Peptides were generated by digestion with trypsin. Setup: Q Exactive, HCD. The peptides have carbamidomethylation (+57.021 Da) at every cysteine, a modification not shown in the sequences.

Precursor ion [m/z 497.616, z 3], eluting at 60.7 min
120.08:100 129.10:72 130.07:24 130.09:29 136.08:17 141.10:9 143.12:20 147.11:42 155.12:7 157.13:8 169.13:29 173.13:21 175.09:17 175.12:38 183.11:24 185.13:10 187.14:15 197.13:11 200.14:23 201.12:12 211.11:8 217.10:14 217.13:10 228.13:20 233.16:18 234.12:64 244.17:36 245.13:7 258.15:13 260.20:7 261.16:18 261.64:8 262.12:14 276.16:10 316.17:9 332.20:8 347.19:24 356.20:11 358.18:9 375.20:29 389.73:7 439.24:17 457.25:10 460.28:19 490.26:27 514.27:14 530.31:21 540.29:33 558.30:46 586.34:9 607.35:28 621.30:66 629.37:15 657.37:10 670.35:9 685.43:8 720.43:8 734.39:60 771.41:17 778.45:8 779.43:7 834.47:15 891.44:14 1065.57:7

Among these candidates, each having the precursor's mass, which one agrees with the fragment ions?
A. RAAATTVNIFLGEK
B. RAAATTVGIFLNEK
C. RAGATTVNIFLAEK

The answer is C. A count of matched b and y ions gives 2 for A, 2 for B and 12 for C.

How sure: confident
Fragment ions: 120.08 F immonium | 129.10 y1-H2O | 558.30 b6 | 147.11 y1 | 540.29 b6-H2O | 130.09 y1-NH3 | 375.20 int(NIF) | 607.35 y5 | 347.19 y3 | 530.31 a6 | 460.28 y4 | 771.41 b8 | 439.24 b5-H2O | 629.37 a7 | 834.47 y7 | 258.15 y2-H2O | 356.20 b4 | 657.37 b7 | 276.16 y2 | 457.25 b5 | 720.43 y6 | 332.20 int(FLA)